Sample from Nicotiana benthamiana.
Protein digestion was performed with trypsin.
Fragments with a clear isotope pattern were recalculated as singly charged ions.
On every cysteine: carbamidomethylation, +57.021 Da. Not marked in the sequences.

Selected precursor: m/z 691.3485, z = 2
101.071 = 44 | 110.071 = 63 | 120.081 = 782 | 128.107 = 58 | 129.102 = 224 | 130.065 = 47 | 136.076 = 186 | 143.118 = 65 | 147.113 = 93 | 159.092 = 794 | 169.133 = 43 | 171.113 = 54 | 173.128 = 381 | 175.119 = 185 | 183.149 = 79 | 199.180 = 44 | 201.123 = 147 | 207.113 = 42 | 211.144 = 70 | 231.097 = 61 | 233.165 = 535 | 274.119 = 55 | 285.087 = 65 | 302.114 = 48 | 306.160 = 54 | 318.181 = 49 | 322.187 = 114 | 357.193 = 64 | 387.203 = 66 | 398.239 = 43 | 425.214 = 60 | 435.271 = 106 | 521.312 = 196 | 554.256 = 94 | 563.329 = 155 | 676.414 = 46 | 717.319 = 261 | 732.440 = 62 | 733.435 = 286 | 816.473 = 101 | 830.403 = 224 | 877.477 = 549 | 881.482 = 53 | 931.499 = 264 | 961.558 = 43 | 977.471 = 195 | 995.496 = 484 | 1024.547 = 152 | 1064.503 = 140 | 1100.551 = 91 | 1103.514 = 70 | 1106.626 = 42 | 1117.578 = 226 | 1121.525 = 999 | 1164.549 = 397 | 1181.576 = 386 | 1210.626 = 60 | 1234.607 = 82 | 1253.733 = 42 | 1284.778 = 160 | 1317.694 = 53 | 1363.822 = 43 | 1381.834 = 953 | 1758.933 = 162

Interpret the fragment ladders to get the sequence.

Given a precursor m/z of 691.3485 and a charge of 2+, the neutral mass equals 1380.682 Da.

y series (read from the C-terminus; start 19.018, water plus a proton):
y1 175.119: +156.101 = R
y2 322.187: +147.068 = F
y3 435.271: +113.084 = L/I
y4 563.329: +128.058 = Q
y5 676.414: +113.085 = L/I
y6 733.435: +57.021 = G
y8 995.496: +262.061 = a gap consistent with D + M(+15.99), or M + M
y9 1181.576: +186.080 = W
Final y -> MH+: 200.11 = a gap consistent with L/I + S, or T + V

Here is the b series, read from the N-terminus and starting from a proton (1.007):
b2 201.123: +200.116 = a gap consistent with L/I + S, or T + V
b3 387.203: +186.080 = W

Putting the steps together: [200.116 Da]W[262.061 Da]GLQLFR. This is not a full sequence. Read L as L or I.

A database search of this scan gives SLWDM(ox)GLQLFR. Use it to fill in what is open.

200.116: SL, 200.116 by calculation
262.061: DM(ox), 262.062 by calculation
Peptide mass: 1380.686 Da (calculated).

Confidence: almost certain, 99%
Annotation:
175.119 → y1 +R
322.187 → y2 +F
435.271 → y3 +L
563.329 → y4 +Q
676.414 → y5 +L
733.435 → y6 +G
995.496 → y8 +DM(ox)
1181.576 → y9 +W
201.123 → b2 +SL
387.203 → b3 +W
816.473 → y7-CH4SO
931.499 → y8-CH4SO
1117.578 → y9-CH4SO
1164.549 → y9-NH3
173.128 → a2
101.071 → immonium Q
120.081 → immonium F
159.092 → immonium W